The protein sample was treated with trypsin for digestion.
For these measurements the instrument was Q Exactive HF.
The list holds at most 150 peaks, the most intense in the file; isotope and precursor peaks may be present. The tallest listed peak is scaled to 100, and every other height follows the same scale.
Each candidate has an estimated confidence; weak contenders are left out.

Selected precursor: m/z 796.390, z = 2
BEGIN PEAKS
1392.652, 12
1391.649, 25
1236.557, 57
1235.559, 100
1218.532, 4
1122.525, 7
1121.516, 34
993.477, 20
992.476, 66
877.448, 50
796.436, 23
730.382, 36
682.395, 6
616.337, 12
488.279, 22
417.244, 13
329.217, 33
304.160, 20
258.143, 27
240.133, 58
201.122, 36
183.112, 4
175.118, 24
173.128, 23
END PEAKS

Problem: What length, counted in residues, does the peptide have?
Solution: The peptide has 14 residues.

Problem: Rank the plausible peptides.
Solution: VTGVNEDFNQALER (high, 99%)

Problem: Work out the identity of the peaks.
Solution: 175.118 [y1], 304.160 [y2], 417.244 [y3], 488.279 [y4], 616.337 [y5], 730.382 [y6], 877.448 [y7], 992.476 [y8], 1121.516 [y9], 1235.559 [y10], 1391.649 [y12], 201.122 [b2], 258.143 [b3], 1218.532 [y10-NH3], 183.112 [b2-H2O], 240.133 [b3-H2O], 173.128 [a2], 993.477 [y8 isotope], 1122.525 [y9 isotope], 1236.557 [y10 isotope], 1392.652 [y12 isotope]

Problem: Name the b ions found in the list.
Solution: b2 and b3.

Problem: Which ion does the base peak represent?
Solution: The m/z 1235.559 peak is y10, meaning the last 10 residues (NEDFNQALER), charge 1+.